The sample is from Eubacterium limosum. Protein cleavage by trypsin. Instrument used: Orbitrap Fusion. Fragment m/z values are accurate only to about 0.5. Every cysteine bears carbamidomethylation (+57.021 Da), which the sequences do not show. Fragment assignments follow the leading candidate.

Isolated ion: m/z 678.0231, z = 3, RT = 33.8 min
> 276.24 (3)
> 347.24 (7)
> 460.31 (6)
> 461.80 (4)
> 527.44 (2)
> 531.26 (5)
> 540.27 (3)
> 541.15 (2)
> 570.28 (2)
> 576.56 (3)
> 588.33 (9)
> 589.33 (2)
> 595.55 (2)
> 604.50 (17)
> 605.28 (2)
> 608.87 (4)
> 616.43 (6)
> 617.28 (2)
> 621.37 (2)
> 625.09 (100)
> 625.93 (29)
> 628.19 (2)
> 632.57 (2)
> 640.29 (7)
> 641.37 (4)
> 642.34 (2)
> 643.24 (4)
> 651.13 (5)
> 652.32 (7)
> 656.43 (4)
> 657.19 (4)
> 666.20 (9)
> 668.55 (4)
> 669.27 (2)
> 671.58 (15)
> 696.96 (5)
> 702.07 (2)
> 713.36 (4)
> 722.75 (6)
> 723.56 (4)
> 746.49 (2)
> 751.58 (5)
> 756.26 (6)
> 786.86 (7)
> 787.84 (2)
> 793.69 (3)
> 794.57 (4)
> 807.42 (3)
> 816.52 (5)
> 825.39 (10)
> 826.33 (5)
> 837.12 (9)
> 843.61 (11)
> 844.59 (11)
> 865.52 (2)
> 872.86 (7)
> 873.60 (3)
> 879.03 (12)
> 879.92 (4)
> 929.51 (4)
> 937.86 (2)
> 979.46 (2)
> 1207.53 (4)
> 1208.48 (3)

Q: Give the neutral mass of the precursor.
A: 2031.047 Da; that is (m/z − 1.00728) times 3.

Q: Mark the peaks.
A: 276.24: y2 | 347.24: y3 | 460.31: y4 | 531.26: y5 | 588.33: y6 | 816.52: y8 | 979.46: y9 | 1207.53: y11 | 604.50: y11^2 | 668.55: y12^2 | 696.96: y13^2 | 640.29: b6 | 825.39: b8 | 461.80: b9^2 | 608.87: b11^2 | 666.20: b12^2 | 786.86: b15^2 | 843.61: b16^2 | 879.03: b17^2 | 929.51: b18^2 | 570.28: y6-H2O | 807.42: b8-H2O | 589.33: y6+i | 641.37: b6+i | 826.33: b8+i | 1208.48: y11+i

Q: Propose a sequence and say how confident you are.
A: PQITTVGQPMYDIGAIATR 99%

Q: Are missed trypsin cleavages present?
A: Missed sites: 0.

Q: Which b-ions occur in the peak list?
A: b6, b8, b9, b11, b12, b15, b16, b17 and b18.

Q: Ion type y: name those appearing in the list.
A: y2, y3, y4, y5, y6, y8, y9, y11, y12 and y13.